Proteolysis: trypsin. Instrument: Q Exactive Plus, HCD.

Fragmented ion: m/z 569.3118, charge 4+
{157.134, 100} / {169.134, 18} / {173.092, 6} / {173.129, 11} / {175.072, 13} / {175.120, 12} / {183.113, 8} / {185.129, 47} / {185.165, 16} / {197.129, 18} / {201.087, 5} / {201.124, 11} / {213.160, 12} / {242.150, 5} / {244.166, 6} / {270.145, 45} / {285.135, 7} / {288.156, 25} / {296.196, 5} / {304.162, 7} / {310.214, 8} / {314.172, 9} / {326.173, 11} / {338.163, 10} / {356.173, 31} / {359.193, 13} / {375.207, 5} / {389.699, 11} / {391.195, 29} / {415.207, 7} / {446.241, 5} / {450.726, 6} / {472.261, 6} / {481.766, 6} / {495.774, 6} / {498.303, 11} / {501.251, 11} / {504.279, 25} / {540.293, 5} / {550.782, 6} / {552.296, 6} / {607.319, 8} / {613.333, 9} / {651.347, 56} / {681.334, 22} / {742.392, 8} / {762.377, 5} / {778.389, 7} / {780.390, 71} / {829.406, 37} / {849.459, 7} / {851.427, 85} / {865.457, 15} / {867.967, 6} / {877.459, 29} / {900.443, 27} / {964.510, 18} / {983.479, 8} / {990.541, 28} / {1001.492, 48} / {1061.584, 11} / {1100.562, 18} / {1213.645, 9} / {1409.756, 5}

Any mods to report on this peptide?
Nope.

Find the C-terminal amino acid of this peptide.
Lysine (K).

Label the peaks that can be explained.
m/z 498.30: y4
m/z 613.33: y5
m/z 829.41: y7
m/z 415.21: y7^2
m/z 900.44: y8
m/z 450.73: y8^2
m/z 1001.49: y9
m/z 501.25: y9^2
m/z 1100.56: y10
m/z 550.78: y10^2
m/z 1213.65: y11
m/z 607.32: y11^2
m/z 1409.76: y13
m/z 867.97: y16^2
m/z 185.13: b2
m/z 540.29: b5
m/z 865.46: b8
m/z 1061.58: b10
m/z 983.48: y9-H2O
m/z 157.13: a2
m/z 310.21: int. PVL
m/z 326.17: int. PVE
m/z 356.17: int. AFH
m/z 359.19: int. VTAS

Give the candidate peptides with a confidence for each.
1. ALAFHPVEPVLVTASEDHTLK: 0.99

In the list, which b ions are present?
b2, b5, b8 and b10.